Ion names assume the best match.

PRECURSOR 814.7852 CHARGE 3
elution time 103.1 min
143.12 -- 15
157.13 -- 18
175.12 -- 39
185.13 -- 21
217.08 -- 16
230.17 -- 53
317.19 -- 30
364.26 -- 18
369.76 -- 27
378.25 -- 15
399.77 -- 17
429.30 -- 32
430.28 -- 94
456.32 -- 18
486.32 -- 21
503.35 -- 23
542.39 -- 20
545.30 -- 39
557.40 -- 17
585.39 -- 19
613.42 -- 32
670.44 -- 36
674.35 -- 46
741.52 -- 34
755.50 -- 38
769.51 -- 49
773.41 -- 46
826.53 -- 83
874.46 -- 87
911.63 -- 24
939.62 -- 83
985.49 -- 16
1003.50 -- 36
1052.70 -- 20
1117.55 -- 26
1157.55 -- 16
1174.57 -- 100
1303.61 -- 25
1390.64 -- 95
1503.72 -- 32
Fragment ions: 175.12 (y1) | 317.19 (y3) | 430.28 (y4) | 545.30 (y5) | 674.35 (y6) | 773.41 (y7) | 874.46 (y8) | 1003.50 (y9) | 1117.55 (y10) | 1174.57 (y11) | 1303.61 (y12) | 1390.64 (y13) | 1503.72 (y14) | 185.13 (b2) | 613.42 (b4) | 670.44 (b5) | 769.51 (b6) | 826.53 (b7) | 939.62 (b8) | 1052.70 (b9) | 985.49 (y9-H2O) | 1157.55 (y11-NH3) | 157.13 (a2) | 741.52 (a6) | 911.63 (a8) | 217.08 (SE internal) | 429.30 (AK[TMT6plex] internal) | 486.32 (AK[TMT6plex]G internal) | 542.39 (IAK[TMT6plex] internal) | 585.39 (AK[TMT6plex]GV internal) | 230.17 (tag ion)
Likeliest peptide: AIAK[TMT6plex]GVGIISEGNETVEDIAAR
Match confidence: 99%
Modified residues: a TMT 6/10/11-plex tag on K4
Chemical formula: C102[13C]4H181N28[15N]O36
Monoisotopic mass: 2441.3329 Da
Cleavages seen: 18 of 21
Precursor neutral mass: 2441.334 Da
Order not shown by the fragments: A1-I2, A3-K4

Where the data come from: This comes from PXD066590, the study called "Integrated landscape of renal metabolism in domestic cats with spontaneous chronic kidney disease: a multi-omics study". Taxonomy: Felis catus. Experimental condition: material: kidney medulla. Enzymatic digestion was performed using trypsin. Instrument for these spectra: Orbitrap Fusion Lumos.